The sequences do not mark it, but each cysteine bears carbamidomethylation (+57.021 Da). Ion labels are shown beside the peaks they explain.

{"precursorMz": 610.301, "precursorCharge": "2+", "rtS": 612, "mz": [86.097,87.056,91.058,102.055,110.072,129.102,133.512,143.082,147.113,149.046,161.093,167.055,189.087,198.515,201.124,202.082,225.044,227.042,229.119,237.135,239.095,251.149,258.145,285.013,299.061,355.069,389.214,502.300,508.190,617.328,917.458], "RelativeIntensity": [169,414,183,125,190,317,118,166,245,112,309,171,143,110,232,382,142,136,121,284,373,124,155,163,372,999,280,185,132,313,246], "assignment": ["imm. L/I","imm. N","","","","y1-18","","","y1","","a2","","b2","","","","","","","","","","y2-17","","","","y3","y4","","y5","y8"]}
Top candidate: TSNSNVDINQK, confident, 99%
Monoisotopic mass: 1218.5840 Da | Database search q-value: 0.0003 | Precursor neutral mass: 1218.587 Da

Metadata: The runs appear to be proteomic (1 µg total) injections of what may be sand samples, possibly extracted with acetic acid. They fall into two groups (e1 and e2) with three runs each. The digestion used trypsin. Fragmentation: HCD.